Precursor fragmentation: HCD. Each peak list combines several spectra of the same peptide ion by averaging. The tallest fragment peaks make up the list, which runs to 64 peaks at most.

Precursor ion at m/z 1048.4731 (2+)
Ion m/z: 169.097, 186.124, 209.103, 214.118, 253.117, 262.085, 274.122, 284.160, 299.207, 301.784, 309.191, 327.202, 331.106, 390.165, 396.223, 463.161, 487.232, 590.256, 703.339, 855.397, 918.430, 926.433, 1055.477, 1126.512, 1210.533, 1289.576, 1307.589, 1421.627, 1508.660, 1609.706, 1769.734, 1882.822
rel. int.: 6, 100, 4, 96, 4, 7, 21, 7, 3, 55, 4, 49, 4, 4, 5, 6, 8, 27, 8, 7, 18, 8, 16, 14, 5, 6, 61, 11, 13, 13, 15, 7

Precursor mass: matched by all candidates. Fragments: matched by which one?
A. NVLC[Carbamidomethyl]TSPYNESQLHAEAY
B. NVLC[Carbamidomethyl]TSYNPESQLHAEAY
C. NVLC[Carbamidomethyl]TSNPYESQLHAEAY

Candidate C, NVLC[Carbamidomethyl]TSNPYESQLHAEAY. How many b and y ions does each candidate match? 12 for A, 12 for B and 14 for C.

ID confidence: 99%
Matched peaks:
a2	186.124
int(HA)	209.103
b2	214.118
y2	253.117
int(C[Carbamidomethyl]T)	262.085
int(LC[Carbamidomethyl])	274.122
a3	299.207
b3-H2O	309.191
b3	327.202
int(PYE)	390.165
int(C[Carbamidomethyl]TSN)	463.161
b4	487.232
y5	590.256
y6	703.339
y8	918.430
y10	1210.533
y11-H2O	1289.576
y11	1307.589
y12	1421.627
y13	1508.660
y14	1609.706
y15	1769.734
y16	1882.822